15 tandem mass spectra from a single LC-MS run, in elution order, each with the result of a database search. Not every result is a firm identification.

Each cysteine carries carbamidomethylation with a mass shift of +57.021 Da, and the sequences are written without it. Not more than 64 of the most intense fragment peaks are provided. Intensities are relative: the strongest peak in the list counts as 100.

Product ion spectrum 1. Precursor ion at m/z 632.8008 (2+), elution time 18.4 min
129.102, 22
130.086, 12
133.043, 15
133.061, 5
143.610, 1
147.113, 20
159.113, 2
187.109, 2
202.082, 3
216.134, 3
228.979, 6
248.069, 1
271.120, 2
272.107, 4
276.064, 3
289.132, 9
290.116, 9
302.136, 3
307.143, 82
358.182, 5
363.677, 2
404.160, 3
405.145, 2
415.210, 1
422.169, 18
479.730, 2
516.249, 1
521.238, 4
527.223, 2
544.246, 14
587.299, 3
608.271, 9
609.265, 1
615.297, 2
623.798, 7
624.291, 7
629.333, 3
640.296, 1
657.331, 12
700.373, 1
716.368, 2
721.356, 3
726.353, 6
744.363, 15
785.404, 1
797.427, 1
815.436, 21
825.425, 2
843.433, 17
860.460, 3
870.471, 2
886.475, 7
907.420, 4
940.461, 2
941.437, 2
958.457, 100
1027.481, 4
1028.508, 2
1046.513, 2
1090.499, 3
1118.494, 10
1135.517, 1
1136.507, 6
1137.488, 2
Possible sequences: no reliable match
Observed mass: 1263.587 Da

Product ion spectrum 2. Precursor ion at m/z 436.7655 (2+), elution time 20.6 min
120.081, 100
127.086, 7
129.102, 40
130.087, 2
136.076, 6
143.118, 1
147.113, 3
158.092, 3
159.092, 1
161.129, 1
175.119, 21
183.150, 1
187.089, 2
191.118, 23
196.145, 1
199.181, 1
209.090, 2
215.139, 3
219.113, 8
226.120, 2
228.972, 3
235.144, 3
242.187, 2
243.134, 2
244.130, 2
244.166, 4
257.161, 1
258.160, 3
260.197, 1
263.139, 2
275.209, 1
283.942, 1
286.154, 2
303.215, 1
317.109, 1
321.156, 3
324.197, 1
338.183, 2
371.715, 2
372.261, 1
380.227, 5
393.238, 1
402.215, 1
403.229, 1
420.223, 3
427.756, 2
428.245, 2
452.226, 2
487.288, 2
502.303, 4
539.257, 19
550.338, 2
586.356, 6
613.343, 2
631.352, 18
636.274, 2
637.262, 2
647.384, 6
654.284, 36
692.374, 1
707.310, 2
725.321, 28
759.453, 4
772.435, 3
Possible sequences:
1) KLEVEVR (low, 45%)
Observed mass: 871.516 Da
Peak assignments:
175.119 → y1
631.352 → y5
502.303 → y4
158.092 → y1-17
428.245 → prec-17^2
242.187 → b2
427.756 → prec-18^2
257.161 → y2-17
403.229 → y3

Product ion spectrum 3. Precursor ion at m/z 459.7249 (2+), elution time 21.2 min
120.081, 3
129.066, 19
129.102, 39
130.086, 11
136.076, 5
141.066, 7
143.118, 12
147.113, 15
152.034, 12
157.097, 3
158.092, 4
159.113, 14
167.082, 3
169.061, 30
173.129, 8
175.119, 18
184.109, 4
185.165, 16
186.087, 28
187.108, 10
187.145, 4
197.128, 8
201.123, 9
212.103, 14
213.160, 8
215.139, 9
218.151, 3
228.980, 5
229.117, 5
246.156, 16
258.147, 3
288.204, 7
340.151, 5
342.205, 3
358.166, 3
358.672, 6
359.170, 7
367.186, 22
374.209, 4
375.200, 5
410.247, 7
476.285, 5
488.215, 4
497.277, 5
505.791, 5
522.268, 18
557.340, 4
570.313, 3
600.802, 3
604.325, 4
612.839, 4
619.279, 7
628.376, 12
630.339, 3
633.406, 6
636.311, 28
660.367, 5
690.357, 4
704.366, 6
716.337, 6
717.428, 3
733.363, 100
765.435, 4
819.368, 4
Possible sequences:
1) GQPNFEAR (fairly high, 95%)
Observed mass: 917.435 Da
Peak assignments:
733.363 → y6
169.061 → b2-17
636.311 → y5
186.087 → b2
367.186 → y6^2
175.119 → y1
522.268 → y4
246.156 → y2
212.103 → int PN
359.170 → int PNF
619.279 → y5-17
358.672 → y6-17^2
716.337 → y6-17
375.200 → y3
184.109 → int PN-28
158.092 → a2
488.215 → int PNFE
120.081 → imm(F)

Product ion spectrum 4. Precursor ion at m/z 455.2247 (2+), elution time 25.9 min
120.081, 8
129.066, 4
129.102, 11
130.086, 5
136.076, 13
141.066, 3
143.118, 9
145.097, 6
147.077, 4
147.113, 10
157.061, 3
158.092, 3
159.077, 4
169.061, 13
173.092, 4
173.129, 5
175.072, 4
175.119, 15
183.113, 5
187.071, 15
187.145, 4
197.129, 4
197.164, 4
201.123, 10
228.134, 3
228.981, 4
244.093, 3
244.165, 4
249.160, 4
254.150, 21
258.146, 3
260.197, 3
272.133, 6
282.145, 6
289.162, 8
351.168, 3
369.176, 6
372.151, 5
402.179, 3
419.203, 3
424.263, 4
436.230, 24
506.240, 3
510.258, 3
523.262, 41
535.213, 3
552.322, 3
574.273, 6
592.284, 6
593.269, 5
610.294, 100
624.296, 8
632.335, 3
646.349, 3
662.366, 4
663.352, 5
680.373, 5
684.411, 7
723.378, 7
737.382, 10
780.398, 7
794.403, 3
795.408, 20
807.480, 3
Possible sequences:
1) EGISSFNR (high, 99%)
Observed mass: 908.435 Da
Peak assignments:
610.294 → y5
523.262 → y4
436.230 → y3
175.119 → y1
187.071 → b2
169.061 → b2-18
201.123 → int IS
120.081 → imm(F)
289.162 → y2
723.378 → y6
780.398 → y7
272.133 → y2-17
282.145 → b3-18
592.284 → y5-18
369.176 → b4-18
173.129 → int IS-28
593.269 → y5-17
183.113 → int IS-18
147.077 → int SS-28
159.077 → a2
175.072 → int SS
419.203 → y3-17
258.146 → int GIS
157.061 → int SS-18
158.092 → y1-17
506.240 → y4-17

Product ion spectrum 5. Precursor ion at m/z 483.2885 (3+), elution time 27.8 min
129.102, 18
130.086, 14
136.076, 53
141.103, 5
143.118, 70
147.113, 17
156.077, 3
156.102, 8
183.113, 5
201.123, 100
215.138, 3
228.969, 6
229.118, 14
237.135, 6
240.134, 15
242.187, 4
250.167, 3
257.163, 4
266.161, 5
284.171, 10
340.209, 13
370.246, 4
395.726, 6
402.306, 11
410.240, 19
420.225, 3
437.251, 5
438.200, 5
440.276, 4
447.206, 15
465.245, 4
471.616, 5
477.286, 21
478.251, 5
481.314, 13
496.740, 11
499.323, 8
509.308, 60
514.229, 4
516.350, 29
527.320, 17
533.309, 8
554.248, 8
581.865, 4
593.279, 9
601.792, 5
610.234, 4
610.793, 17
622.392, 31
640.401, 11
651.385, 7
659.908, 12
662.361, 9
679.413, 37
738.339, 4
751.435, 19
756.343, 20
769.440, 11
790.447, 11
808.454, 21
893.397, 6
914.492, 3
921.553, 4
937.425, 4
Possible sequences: none found
Observed mass: 1446.844 Da

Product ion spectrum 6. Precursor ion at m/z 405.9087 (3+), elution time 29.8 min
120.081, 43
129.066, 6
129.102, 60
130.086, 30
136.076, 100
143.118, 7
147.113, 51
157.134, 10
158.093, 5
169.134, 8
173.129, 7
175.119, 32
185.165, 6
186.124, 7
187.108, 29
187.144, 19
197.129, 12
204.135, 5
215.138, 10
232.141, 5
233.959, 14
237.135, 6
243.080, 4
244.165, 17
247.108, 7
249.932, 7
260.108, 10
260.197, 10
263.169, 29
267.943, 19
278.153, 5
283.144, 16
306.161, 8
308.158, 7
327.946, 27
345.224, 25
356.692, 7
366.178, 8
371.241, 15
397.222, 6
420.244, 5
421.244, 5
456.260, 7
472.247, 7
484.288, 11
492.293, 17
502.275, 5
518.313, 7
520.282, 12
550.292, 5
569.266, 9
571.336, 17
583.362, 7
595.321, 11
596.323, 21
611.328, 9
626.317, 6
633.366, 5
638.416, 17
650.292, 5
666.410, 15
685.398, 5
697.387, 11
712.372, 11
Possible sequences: unassigned
Observed mass: 1214.704 Da

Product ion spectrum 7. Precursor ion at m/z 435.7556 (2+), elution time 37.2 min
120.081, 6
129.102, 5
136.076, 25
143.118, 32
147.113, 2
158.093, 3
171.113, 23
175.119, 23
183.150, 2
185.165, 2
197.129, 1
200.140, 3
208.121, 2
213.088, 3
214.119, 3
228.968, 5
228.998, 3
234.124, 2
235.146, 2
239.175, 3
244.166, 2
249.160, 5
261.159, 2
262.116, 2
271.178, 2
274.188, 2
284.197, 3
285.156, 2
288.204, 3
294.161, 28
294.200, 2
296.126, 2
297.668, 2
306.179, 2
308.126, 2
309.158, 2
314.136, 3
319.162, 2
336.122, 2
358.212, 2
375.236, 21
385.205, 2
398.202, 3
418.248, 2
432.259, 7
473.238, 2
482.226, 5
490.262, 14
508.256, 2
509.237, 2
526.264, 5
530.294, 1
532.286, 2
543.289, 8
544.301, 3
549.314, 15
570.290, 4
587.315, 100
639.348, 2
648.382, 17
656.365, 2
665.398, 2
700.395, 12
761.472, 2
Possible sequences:
1) GIIPDTVR (fairly high, 95%)
Observed mass: 869.497 Da
Peak assignments:
587.315 → y5
143.118 → a2
294.161 → y5^2
175.119 → y1
171.113 → b2
375.236 → y3
490.262 → y4
700.395 → y6
570.290 → y5-17
314.136 → int PDT
158.093 → y1-17
213.088 → int PD
284.197 → b3
274.188 → y2
296.126 → int PDT-18
285.156 → y5-18^2
473.238 → y4-17
358.212 → y3-17

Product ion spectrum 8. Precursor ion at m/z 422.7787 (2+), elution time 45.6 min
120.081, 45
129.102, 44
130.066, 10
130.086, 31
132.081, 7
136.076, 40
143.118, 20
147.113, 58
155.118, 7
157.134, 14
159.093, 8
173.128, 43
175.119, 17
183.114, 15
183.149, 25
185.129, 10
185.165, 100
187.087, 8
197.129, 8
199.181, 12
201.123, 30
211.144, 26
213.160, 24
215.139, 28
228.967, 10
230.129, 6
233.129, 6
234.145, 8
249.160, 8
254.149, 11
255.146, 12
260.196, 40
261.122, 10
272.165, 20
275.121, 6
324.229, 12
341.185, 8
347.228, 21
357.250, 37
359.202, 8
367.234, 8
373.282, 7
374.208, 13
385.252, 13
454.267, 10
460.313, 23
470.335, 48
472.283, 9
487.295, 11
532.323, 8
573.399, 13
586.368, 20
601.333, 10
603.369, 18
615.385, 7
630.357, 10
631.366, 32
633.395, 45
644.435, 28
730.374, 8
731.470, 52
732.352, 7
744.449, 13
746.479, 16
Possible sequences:
1) LSAILSLK (high, 98%)
Observed mass: 843.543 Da
Peak assignments:
147.113 → y1
731.470 → y7
129.102 → y1-18
173.128 → a2
260.196 → y2
130.086 → y1-17
201.123 → b2
644.435 → y6
460.313 → y4
347.228 → y3
272.165 → b3
183.114 → b2-18
573.399 → y5
254.149 → b3-18
367.234 → b4-18

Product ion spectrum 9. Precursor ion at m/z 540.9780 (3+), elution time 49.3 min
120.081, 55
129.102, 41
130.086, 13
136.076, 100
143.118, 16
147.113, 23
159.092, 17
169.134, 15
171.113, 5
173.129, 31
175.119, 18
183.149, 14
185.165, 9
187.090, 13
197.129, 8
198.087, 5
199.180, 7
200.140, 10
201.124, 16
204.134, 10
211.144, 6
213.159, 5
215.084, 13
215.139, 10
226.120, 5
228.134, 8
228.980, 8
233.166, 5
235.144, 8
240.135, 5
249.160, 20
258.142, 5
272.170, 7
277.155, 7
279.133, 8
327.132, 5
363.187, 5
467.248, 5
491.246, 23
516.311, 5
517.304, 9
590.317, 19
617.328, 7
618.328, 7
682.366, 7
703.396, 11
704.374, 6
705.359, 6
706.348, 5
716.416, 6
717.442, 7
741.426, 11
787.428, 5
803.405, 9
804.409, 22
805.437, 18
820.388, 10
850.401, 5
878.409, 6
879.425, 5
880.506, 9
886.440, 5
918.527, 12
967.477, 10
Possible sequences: no confident match
Observed mass: 1619.912 Da

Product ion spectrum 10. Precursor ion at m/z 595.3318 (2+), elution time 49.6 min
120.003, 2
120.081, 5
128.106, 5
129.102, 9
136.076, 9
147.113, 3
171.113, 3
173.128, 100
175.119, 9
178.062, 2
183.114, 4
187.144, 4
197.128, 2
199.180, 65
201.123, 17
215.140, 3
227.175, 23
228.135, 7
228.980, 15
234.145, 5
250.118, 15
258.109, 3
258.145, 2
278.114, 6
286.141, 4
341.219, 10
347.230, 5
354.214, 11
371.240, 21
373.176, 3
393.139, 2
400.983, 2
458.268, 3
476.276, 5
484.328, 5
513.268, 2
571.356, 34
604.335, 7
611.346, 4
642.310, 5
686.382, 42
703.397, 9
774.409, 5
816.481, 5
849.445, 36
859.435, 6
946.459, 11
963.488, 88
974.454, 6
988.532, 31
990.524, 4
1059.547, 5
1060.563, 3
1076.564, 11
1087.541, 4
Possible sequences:
1) LLNYDSLPVR (high, 99%)
Observed mass: 1188.649 Da
Peak assignments:
963.488 → y8
199.180 → a2
686.382 → y6
849.445 → y7
571.356 → y5
227.175 → b2
371.240 → y3
250.118 → int NY-28
946.459 → y8-17
354.214 → y3-17
1076.564 → y9
341.219 → b3
136.076 → imm(Y)
175.119 → y1
228.135 → int LN
278.114 → int NY
484.328 → y4
1059.547 → y9-17
197.128 → int PV
393.139 → int NYD
Likely interfering peptide: TVGDIVQEISK [z=2] - y1 147.113, b2 201.123, y2 234.145, b3 258.145, y3 347.230, y6 703.397, y7 816.481, y9 988.532

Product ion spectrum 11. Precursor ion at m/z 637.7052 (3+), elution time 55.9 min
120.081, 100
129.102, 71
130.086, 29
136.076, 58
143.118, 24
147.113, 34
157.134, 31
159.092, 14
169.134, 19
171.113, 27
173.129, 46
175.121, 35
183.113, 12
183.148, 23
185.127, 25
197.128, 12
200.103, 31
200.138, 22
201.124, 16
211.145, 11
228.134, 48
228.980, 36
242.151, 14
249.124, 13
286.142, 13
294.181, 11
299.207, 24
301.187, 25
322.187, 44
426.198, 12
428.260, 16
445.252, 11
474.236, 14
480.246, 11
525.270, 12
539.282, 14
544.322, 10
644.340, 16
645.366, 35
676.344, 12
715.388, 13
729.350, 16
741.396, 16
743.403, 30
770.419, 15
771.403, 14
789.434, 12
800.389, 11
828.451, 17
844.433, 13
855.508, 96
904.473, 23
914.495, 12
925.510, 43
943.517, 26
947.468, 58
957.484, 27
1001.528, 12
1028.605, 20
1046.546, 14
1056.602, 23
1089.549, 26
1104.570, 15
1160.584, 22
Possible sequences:
1) VRETASVLSIPLTVGGGVR (fairly high, 90%)
Observed mass: 1910.094 Da
Peak assignments:
120.081 → b2-17^2
855.508 → y9
925.510 → b9-18
175.121 → y1
645.366 → y7
743.403 → b7
943.517 → b9
1056.602 → b10
1028.605 → a10
428.260 → y9^2
644.340 → b6
445.252 → y5
544.322 → y6

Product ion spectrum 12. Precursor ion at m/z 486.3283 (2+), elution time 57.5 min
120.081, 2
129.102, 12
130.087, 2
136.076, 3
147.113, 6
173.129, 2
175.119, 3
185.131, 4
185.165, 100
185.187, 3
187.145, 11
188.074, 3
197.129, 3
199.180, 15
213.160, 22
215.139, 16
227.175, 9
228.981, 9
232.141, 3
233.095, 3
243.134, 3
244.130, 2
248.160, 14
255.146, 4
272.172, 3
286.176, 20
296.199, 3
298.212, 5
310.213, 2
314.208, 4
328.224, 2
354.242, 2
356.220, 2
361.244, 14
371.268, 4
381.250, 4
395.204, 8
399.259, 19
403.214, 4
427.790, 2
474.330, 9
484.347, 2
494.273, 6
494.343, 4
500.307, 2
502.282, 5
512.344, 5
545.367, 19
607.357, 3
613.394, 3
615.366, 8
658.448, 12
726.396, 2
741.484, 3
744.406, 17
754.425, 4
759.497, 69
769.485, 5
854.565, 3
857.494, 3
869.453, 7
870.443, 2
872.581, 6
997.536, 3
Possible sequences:
1) VLTLALLTK (high, 99%)
Observed mass: 970.642 Da
Peak assignments:
185.165 → a2
759.497 → y7
213.160 → b2
286.176 → int TLA
399.259 → int LTLA
545.367 → y5
215.139 → int LT
199.180 → int LL-28
361.244 → y3
248.160 → y2
129.102 → y1-18
658.448 → y6
187.145 → int LT-28
227.175 → int LL
474.330 → y4
872.581 → y8
147.113 → y1
298.212 → int LAL
314.208 → b3
741.484 → y7-18
197.129 → int LT-18
296.199 → b3-18
854.565 → y8-18
310.213 → int LTL-18
130.087 → y1-17
328.224 → int LTL
427.790 → y8-18^2

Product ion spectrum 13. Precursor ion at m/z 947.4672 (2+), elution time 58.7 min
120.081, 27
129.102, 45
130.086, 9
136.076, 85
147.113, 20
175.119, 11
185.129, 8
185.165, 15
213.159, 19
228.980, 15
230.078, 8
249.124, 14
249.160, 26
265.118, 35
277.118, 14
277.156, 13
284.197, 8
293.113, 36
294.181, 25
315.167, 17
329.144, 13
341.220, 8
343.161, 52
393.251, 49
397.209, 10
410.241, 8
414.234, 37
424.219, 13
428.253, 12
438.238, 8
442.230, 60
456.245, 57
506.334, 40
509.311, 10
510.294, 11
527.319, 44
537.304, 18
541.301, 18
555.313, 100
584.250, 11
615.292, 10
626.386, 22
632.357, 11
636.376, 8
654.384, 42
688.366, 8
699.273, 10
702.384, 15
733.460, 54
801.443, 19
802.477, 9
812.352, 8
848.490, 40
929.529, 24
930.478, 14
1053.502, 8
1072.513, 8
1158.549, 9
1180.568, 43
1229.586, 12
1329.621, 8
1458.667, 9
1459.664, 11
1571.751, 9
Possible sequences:
1) VLESADVPSAIIDYCNK (fairly high, 85%)
Observed mass: 1892.920 Da
Peak assignments:
136.076 → imm(Y)
129.102 → y1-18
1180.568 → y10
147.113 → y1
213.159 → b2
185.165 → a2
584.250 → y4
615.292 → b6
699.273 → y5
130.086 → y1-17
812.352 → y6

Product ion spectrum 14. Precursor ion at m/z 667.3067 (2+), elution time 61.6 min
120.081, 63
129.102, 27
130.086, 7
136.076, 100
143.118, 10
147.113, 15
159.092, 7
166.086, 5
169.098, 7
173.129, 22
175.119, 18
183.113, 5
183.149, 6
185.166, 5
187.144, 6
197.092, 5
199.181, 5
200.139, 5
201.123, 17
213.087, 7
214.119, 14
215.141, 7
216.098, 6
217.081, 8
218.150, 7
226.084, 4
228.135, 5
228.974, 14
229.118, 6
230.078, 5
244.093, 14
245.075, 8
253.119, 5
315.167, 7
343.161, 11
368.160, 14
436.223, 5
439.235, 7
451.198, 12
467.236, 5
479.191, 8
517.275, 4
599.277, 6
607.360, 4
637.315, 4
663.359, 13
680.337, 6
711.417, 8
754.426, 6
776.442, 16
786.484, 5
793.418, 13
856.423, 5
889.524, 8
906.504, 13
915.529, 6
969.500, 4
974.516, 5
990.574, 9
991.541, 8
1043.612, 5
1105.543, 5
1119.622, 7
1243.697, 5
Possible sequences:
1) DEDGYFYIVGR (medium, 75%)
Observed mass: 1332.599 Da
Peak assignments:
136.076 → imm(Y)
120.081 → imm(F)
175.119 → y1
368.160 → int GYF
217.081 → a2
245.075 → b2
754.426 → y6
974.516 → y8
607.360 → y5
Likely interfering peptide: LSNLIINDYLR [z=2] - b2 201.123, b3 315.167, y5 680.337, y6 793.418, y7 906.504

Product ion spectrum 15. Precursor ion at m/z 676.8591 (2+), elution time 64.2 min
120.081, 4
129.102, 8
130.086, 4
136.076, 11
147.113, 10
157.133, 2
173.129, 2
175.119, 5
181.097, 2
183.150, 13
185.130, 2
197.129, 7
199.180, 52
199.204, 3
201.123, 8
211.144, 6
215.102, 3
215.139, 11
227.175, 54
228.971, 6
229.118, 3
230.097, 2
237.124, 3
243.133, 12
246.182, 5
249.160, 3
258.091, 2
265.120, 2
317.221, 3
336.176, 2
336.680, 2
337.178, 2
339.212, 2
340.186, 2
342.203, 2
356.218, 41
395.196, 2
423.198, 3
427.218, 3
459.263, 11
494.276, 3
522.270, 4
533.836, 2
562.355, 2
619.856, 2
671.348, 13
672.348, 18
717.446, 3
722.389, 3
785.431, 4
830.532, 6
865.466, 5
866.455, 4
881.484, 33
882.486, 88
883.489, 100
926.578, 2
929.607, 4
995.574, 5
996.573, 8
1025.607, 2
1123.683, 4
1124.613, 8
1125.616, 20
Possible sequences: unassigned
Observed mass: 1351.704 Da

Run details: Sample conditions: organism: Metallosphaera javensis and Candidatus Micrarchaeota ARM-1; material: whole cells; treatment: co-culture with symbiont ARM-1. Digestion protease: trypsin. Run on Orbitrap Exploris 480, fragmented with HCD.